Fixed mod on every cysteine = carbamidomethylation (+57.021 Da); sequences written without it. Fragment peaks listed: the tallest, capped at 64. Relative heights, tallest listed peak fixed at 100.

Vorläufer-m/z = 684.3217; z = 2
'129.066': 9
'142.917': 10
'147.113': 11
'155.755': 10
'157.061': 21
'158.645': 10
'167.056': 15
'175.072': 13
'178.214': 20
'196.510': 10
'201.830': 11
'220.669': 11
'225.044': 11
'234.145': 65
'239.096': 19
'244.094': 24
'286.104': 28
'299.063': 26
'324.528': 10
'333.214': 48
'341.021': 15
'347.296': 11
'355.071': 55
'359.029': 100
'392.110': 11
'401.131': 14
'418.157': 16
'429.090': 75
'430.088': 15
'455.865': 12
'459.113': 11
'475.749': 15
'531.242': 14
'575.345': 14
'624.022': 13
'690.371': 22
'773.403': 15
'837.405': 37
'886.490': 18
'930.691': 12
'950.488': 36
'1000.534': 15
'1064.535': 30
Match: SSENLM(+15.99)DEIVSK 0.99
PTMs: oxidation on M6 | Chemical formula: C55H94N14O24S | Theoretical neutral mass: 1366.6286 Da | Mass error: +0.2 ppm | Bond coverage: 9 of 11 | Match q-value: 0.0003 | From protein: E1-E2 ATPase, putative (PBANKA_1361600, A0A509AQP0) | Taxon: Plasmodium berghei | Observed mass: 1366.629 Da | Stretches of unproven order: E8-I9
Ions assigned:
'129.066': 9 ?
'142.917': 10 ?
'147.113': 11 y1
'155.755': 10 ?
'157.061': 21 b2-H2O
'158.645': 10 ?
'167.056': 15 ?
'175.072': 13 b2
'178.214': 20 ?
'196.510': 10 ?
'201.830': 11 ?
'220.669': 11 ?
'225.044': 11 ?
'234.145': 65 y2
'239.096': 19 ?
'244.094': 24 internal EN
'286.104': 28 b3-H2O
'299.063': 26 ?
'324.528': 10 ?
'333.214': 48 y3
'341.021': 15 ?
'347.296': 11 ?
'355.071': 55 ?
'359.029': 100 ?
'392.110': 11 internal M(+15.99)DE
'401.131': 14 b4-NH3
'418.157': 16 b4
'429.090': 75 ?
'430.088': 15 ?
'455.865': 12 ?
'459.113': 11 ?
'475.749': 15 y8 2+
'531.242': 14 b5
'575.345': 14 y5
'624.022': 13 ?
'690.371': 22 y6
'773.403': 15 y7-CH4SO
'837.405': 37 y7
'886.490': 18 y8-CH4SO
'930.691': 12 ?
'950.488': 36 y8
'1000.534': 15 y9-CH4SO
'1064.535': 30 y9

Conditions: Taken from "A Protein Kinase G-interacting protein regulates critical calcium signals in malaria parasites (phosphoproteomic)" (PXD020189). Sample organism: Plasmodium berghei ANKA. The study examines how the cGMP-dependent protein kinase PKG controls calcium signals in malaria parasites through its partner protein ICM1. Phosphoproteomic analysis in Plasmodium berghei gametocytes maps a densely phosphorylated ICM1 region whose phosphorylation depends on PKG activity. Conditions of this sample: strain: ANKA. The digest was prepared with trypsin. MS instrument: Orbitrap Fusion Lumos.